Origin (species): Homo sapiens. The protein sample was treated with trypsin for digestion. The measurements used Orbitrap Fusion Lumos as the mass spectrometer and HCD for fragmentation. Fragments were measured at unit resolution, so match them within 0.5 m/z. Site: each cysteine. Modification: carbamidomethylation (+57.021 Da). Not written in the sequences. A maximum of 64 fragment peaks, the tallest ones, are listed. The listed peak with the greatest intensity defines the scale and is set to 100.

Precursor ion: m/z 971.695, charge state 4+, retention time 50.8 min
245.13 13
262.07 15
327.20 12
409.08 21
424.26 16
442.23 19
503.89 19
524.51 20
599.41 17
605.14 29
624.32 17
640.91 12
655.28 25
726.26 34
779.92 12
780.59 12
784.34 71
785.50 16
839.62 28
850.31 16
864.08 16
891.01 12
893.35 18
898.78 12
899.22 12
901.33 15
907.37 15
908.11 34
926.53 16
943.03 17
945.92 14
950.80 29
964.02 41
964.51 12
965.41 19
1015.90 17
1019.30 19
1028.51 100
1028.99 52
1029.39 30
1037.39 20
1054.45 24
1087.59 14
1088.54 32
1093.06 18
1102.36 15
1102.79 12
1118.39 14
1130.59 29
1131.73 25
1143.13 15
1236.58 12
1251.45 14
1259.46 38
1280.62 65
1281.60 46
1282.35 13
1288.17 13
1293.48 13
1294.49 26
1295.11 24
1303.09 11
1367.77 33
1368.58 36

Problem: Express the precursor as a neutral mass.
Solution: 3882.751 Da, where the mass equals 4 times (m/z − 1.00728).

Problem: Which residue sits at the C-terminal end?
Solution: Arginine, written R.

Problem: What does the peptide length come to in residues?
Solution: The peptide has 34 residues.

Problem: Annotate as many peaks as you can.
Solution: y2-NH3 at 245.13 | y2 at 262.07 | b3-H2O at 327.20 | y3 at 409.08 | b4-H2O at 424.26 | b4 at 442.23 | y11^2+ at 640.91 | y5 at 655.28 | y6 at 726.26 | b7 at 784.34 | b7 isotope at 785.50 | b15^2+ at 864.08 | b24^3+ at 901.33 | b16^2+ at 907.37 | y8 at 926.53 | b17^2+ at 964.02 | b27^3+ at 1015.90 | b18^2+ at 1028.51 | y9-NH3 at 1037.39 | y9 at 1054.45 | b19-H2O^2+ at 1093.06 | b19^2+ at 1102.36 | b20^2+ at 1130.59 | b22^2+ at 1259.46 | y11 at 1280.62 | y11 isotope at 1281.60 | b11 at 1293.48 | y12 at 1367.77

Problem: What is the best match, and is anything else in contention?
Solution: {"SRTPVQDHRSEQSSMSIEFGQESPEQSLAMDFSR": 0.99}

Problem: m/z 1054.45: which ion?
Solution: m/z 1054.45 is identified as y9, representing the last 9 residues (QSLAMDFSR), charge 1+.

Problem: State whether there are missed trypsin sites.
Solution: Yes, 2: after R2 and R9.

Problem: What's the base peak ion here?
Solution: The peak at m/z 1028.51 is the ion b18^2+, which here means the first 18 residues (SRTPVQDHRSEQSSMSIE), charge 2+.